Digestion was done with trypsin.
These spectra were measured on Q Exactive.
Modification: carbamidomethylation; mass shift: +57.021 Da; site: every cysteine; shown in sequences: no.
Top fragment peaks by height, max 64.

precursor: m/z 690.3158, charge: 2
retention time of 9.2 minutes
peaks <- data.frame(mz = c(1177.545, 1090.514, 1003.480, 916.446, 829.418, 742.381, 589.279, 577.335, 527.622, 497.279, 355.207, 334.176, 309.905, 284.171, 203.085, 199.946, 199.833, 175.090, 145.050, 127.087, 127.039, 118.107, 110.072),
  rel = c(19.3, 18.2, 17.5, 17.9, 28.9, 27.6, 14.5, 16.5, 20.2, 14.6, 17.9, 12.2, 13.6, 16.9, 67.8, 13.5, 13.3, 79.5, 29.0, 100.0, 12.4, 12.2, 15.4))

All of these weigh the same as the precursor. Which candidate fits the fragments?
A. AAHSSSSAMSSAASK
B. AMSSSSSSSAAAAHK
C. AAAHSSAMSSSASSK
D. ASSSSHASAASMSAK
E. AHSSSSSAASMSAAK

B, i.e. AMSSSSSSSAAAAHK. Matched b and y ions stand at 0 for A, 11 for B, 0 for C, 0 for D and 0 for E.

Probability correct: 99%
Ion assignments:
- a2+, 175.090
- b2+, 203.085
- y9+, 829.418
- y8+, 742.381
- y13+, 1177.545
- y12+, 1090.514
- y3+, 355.207
- y10+, 916.446
- y11+, 1003.480
- y2+, 284.171
- imm. H, 110.072
- y5+, 497.279
- y13++, 589.279